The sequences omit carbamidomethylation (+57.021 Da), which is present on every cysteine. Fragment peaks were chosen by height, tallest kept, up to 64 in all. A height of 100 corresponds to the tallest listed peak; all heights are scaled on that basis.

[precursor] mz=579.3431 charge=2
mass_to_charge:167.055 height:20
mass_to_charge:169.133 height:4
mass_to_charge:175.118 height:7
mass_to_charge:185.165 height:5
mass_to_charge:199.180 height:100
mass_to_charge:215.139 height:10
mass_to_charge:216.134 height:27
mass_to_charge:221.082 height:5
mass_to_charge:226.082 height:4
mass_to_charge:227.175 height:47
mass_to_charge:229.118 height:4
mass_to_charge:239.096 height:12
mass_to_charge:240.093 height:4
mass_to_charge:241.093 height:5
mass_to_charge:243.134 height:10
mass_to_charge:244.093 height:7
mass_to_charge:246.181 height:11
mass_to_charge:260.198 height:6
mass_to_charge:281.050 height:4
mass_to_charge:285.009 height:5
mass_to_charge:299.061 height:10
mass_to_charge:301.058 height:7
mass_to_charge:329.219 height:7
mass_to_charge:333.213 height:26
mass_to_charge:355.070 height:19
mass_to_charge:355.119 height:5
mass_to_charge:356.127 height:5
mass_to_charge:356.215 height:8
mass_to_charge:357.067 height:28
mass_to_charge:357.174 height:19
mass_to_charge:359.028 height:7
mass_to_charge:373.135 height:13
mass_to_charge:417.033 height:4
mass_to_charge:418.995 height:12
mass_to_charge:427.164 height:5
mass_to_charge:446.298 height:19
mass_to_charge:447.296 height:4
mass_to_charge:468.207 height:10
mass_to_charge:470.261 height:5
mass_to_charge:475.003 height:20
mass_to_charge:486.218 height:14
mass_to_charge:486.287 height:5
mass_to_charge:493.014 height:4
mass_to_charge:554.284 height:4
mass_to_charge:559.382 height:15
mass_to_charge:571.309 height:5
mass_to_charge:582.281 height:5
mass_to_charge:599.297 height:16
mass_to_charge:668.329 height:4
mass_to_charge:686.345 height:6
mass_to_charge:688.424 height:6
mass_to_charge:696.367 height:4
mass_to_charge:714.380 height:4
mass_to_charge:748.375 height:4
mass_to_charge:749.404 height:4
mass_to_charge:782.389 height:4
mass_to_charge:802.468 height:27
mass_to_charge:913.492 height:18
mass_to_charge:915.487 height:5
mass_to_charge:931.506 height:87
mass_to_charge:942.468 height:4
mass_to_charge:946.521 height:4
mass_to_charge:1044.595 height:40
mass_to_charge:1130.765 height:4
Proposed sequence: ILENELLSKV
Est. probability: 99%
Formula: C52H92N12O17 | Calculated mass: 1156.6703 Da | Intensity explained: 66% | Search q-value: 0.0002 | Species: Aquifex aeolicus | Observed mass: 1156.672 Da
Interpreted peaks: 199.180 is a2, 215.139 is int LE-CO, 216.134 is int SK, 226.082 is int EN-H2O, 227.175 is b2, 243.134 is int LE, 244.093 is int EN, 246.181 is y2, 329.219 is int LSK, 333.213 is y3, 356.215 is b3, 357.174 is int LEN, 373.135 is int ENE, 446.298 is y4, 470.261 is b4, 486.218 is int LENE, 559.382 is y5, 571.309 is a5, 582.281 is b5-NH3, 599.297 is b5, 688.424 is y6, 802.468 is y7, 913.492 is y8-H2O, 931.506 is y8, 1044.595 is y9

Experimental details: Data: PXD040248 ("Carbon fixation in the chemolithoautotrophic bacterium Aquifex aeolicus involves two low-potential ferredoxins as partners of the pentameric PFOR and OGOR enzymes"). The sample was sourced from Aquifex aeolicus. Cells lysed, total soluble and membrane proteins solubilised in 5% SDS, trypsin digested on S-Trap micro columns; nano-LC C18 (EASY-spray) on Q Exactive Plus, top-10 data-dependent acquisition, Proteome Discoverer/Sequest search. Sample conditions: strain: VF5; material: cells; medium: SME mineral medium with H2/CO2 and thiosulfate; time: late exponential phase; extract: soluble fraction. The protein sample was treated with trypsin for digestion. Fragmentation by HCD.